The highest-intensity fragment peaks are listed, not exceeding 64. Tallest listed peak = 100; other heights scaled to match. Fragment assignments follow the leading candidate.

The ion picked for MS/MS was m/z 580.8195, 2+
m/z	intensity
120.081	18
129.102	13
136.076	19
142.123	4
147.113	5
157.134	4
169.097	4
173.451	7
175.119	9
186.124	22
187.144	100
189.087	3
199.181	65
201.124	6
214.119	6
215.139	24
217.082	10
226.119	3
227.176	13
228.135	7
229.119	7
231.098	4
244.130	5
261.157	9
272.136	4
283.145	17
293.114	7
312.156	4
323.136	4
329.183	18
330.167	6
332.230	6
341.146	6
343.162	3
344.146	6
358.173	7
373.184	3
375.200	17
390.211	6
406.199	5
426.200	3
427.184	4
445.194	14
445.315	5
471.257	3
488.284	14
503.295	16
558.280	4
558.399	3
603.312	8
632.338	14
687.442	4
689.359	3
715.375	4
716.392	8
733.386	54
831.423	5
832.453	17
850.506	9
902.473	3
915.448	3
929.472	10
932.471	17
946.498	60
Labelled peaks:
y1 175.119
y3 390.211
y4 503.295
y5 632.338
y6 733.386
y7 832.453
y8 946.498
b2 215.139
b3 329.183
y2-NH3 272.136
y3-NH3 373.184
y6-H2O 715.375
y8-NH3 929.472
b3-NH3 312.156
a2 187.144
int(NV-CO) 186.124
int(VT) 201.124
int(NV) 214.119
int(IN) 228.135
int(TE) 231.098
int(VTE) 330.167
Possible sequences: {"TINVTELTNR": "99%"}
Modifications: none; Formula: C48H85N15O18; Calculated monoisotopic mass: 1159.6197 Da; Explained intensity: 51%; Backbone bonds with an ion: 7 of 9; Precursor neutral mass: 1159.624 Da; Order not shown by the fragments: T1-I2, T8-N9
Probable co-eluting peptide: IITDLDLNNK (2+, m/z 579.82): y1 147.113, b2 227.176, y2 261.157, y3 375.200, y4 488.284, y5 603.312, y6 716.392, y7 831.423, y8 932.471

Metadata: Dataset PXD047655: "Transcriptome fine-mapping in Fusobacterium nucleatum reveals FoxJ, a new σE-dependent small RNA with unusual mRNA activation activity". The sample was taken from Fusobacterium nucleatum subsp. nucleatum ATCC 23726. The sample: strain: ATCC 23726; material: cells; genome: NZ_CP028109.1. The enzyme used for digestion was trypsin. Spectra from Orbitrap Fusion, fragmentation method HCD.